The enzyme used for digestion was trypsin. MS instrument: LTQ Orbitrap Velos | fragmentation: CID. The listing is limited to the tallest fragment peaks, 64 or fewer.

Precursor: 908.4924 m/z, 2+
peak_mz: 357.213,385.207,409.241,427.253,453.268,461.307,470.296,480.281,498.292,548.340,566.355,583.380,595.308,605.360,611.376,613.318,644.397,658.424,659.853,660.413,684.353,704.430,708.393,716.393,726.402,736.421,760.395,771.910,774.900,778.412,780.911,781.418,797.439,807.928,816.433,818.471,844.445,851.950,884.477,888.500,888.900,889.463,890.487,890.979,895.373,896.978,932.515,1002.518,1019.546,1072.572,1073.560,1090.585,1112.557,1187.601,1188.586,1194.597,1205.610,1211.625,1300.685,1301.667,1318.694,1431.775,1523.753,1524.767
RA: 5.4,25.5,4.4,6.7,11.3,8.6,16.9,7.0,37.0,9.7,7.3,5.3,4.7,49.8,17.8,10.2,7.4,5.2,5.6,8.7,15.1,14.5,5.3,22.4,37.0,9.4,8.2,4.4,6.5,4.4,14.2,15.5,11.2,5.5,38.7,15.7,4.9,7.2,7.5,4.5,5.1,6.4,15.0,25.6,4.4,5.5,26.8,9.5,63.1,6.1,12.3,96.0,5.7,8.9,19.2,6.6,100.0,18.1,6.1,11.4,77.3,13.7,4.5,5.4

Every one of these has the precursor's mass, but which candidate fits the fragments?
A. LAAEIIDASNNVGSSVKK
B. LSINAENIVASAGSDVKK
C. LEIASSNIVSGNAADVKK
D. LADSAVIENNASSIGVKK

Answer A: LAAEIIDASNNVGSSVKK. Matched fragment ions of the b and y series: 24 for A, 1 for B, 3 for C and 2 for D.

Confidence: almost certain, 99%
Peak identities:
357.213	a4
385.207	b4
427.253	int(AEII)
461.307	y4
470.296	a5
480.281	b5-H2O
498.292	b5
548.340	y5
583.380	a6
605.360	y6
611.376	b6
659.853	y13^2+
704.430	y7
708.393	b7-H2O
716.393	y14^2+
726.402	b7
771.910	y15-H2O^2+
780.911	y15^2+
781.418	y15^2+ isotope
797.439	b8
816.433	y16^2+
818.471	y8
851.950	y17^2+
884.477	b9
932.515	y9
1002.518	y10-NH3
1019.546	y10
1072.572	y11-H2O
1073.560	y11-NH3
1090.585	y11
1112.557	b11
1187.601	y12-H2O
1188.586	y12-NH3
1194.597	b12-NH3
1205.610	y12
1211.625	b12
1300.685	y13-H2O
1301.667	y13-NH3
1318.694	y13
1431.775	y14